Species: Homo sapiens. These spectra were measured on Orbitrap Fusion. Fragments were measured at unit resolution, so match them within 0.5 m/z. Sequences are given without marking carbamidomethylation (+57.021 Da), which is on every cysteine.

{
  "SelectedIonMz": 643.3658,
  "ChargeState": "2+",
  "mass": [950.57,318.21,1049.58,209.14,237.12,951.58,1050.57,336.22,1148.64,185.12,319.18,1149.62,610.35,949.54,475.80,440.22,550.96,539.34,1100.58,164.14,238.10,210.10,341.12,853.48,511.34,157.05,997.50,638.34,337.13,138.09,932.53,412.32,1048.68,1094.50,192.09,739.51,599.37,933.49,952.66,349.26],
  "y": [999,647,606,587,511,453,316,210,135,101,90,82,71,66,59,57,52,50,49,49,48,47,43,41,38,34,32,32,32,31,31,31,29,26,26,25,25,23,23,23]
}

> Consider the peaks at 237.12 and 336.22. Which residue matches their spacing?
Observed 99.10, residue mass 99.07, matched to valine (V).

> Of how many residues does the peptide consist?
Its length is 11 residues.

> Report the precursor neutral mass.
Taking the proton mass 1.00728 off the m/z and then multiplying by 2 gives 1284.717 Da.

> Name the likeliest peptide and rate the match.
HVVPNEVVVQR[Label:13C(6)15N(4)]
Certainty: confident, 99%

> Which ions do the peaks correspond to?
{"y8": 950.57, "b3-H2O": 318.21, "y9": 1049.58, "a2": 209.14, "b2": 237.12, "y8 M+1": 951.58, "y9 M+1": 1050.57, "b3": 336.22, "y10": 1148.64, "y1": 185.12, "y10 M+1": 1149.62, "y5": 610.35, "y8(2+)": 475.80, "y7": 853.48, "y4": 511.34, "y8-H2O": 932.53, "y3": 412.32, "y6": 739.51}

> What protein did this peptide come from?
Gelsolin (GSN, P06396), residues 178 to 188.

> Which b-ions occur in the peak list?
b2 and b3.

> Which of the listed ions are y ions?
y1, y3, y4, y5, y6, y7, y8, y9 and y10.

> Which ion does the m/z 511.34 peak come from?
m/z: 511.34 | Ion: y4 | Description: the last 4 residues (VVQR), charge 1+